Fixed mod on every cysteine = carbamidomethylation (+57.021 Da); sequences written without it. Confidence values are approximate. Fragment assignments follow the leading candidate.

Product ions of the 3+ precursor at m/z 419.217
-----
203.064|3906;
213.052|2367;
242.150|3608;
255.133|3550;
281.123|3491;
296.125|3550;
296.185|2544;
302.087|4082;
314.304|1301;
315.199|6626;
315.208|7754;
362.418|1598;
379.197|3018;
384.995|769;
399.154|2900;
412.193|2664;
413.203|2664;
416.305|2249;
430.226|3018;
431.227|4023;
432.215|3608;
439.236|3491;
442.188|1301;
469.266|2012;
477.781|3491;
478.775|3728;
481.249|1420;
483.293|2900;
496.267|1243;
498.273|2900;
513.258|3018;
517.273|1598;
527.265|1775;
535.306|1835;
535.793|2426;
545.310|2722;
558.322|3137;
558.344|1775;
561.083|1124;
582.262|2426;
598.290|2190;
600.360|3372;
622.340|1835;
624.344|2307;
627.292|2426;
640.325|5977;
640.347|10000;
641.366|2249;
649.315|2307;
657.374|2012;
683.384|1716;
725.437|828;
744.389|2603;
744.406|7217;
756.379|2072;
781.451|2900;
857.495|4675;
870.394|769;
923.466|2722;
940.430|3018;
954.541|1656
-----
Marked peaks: y(3)+ 315.199, b(4)+ 399.154, y(4)-NH3+ 413.203, y(4)+ 430.226, y(8)-NH3++ 469.266, y(8)++ 477.781, WKDP internal 527.265, y(5)+ 558.322, PLWKD internal 640.347, y(6)+ 744.406, y(7)+ 857.495, y(8)+ 954.541
ID: ADDPLWKDPAK [0.99]
Share of listed intensity explained: 28% | Cleavages seen: 6 of 10 | Protein match: ABC transporter, periplasmic substrate-binding protein, hypothetical (BruAb1_0220, Q57FF5) | Residues: 92-102 | Organism: Brucella abortus | Precursor neutral mass: 1254.629 Da | Stretches of unproven order: A1-D3, P9-K11

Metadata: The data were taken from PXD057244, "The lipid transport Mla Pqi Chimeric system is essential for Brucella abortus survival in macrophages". The sample material stems from Brucella abortus. Sample details: material: cell lysate; extract: Strep-tag affinity pull-down of MpcA (MagStrep XT beads). Protease used: trypsin. The mass spectrometer used for acquisition was timsTOF Pro.